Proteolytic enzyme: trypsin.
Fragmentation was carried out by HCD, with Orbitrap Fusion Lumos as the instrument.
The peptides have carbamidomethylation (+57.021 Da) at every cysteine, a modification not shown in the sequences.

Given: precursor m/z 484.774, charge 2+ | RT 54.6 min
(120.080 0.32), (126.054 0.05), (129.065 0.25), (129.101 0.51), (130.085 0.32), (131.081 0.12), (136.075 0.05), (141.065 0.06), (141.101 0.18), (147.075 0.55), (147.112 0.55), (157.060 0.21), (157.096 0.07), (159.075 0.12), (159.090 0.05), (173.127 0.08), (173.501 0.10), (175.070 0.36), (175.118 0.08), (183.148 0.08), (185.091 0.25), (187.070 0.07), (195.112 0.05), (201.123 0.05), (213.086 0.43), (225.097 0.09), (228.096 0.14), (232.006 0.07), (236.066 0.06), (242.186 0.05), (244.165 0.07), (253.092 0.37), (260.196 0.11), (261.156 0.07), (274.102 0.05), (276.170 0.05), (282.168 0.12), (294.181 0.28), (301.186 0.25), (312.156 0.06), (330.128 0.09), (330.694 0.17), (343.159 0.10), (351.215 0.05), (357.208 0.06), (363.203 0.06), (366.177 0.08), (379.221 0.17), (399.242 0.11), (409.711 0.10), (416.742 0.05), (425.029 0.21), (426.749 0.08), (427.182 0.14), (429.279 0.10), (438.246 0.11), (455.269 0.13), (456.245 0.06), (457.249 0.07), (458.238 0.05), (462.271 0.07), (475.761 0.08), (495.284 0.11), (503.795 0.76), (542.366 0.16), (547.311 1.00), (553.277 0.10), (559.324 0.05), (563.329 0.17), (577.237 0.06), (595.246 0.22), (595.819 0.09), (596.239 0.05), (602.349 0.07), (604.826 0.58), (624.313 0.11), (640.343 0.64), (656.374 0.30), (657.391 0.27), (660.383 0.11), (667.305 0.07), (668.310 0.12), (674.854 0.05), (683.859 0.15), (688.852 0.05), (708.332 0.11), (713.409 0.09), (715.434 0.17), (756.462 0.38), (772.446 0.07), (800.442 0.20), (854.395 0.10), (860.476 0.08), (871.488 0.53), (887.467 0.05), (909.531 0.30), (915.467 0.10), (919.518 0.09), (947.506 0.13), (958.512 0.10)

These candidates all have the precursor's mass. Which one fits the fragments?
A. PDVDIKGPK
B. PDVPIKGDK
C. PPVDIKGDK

PDVDIKGPK (A). b and y ions matched: 11 for A, 6 for B and 4 for C.

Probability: 0.99
Assignments:
y1-H2O 129.101
y1-NH3 130.085
y1 147.112
a2 185.091
b2 213.086
y2 244.165
y3 301.186
b3 312.156
internal-DVD 330.128
b4 427.182
y4 429.279
parent-H2O^2 475.761
y5 542.366
y6 657.391
y7 756.462
y8 871.488